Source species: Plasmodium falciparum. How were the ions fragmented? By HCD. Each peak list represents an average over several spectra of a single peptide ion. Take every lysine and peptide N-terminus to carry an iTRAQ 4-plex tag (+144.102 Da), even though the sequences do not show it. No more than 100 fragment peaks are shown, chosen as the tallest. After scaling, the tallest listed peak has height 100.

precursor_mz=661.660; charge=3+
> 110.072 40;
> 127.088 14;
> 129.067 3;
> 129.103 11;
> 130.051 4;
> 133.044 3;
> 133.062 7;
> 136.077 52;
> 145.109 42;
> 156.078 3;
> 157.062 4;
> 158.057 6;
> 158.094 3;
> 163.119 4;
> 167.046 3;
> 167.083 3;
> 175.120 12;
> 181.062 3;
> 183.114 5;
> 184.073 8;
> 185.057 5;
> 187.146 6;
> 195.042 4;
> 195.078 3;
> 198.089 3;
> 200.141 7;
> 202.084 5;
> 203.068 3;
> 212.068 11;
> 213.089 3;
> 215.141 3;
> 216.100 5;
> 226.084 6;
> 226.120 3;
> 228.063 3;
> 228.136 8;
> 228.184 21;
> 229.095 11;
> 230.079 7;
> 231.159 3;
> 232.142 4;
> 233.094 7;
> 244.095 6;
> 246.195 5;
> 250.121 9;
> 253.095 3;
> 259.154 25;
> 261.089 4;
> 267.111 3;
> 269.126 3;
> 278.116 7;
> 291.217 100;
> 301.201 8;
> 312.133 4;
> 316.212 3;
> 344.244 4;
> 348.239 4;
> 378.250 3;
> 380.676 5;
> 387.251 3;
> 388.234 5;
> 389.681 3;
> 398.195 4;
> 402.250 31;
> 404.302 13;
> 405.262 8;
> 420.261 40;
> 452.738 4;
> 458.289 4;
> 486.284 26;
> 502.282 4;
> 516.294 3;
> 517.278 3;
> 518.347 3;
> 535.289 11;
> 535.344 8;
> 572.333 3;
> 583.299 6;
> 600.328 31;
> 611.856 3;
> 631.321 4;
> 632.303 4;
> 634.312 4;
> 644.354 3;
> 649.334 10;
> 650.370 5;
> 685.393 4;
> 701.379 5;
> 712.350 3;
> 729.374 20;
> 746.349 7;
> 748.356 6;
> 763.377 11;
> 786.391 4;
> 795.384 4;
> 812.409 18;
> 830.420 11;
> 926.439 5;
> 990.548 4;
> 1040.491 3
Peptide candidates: {"NLNNETINYNNDEK": "99%"}
Monoisotopic mass: 1981.9585 Da
Intensity explained: 62%
Peak identities: y1 +K (291.217), y2 +E (420.261), y3 +D (535.289), y4 +N (649.334), y5 +N (763.377), y6 +Y (926.439), y7 +N (1040.491), b1 +N (259.154), b3 +LN (486.284), b4 +N (600.328), b5 +E (729.374), b6 +T (830.420), y2-H2O (402.250), y3-H2O (517.278), y4-H2O (631.321), y4-NH3 (632.303), y5-NH3 (746.349), b4-NH3 (583.299), b5-NH3 (712.350), b6-H2O (812.409), a1 (231.159), a2 (344.244), a3 (458.289), a4 (572.333), a5 (701.379), int. TI-CO (187.146), int. LN-CO (200.141), int. ND-CO (202.084), int. TI (215.141), int. NE-CO (216.100), int. NE-H2O (226.084), int. LN (228.136), int. NN (229.095), int. ND (230.079), int. NE (244.095), int. NY-CO (250.121), int. NY (278.116), imm(Y) (136.077), cleaved tag (145.109)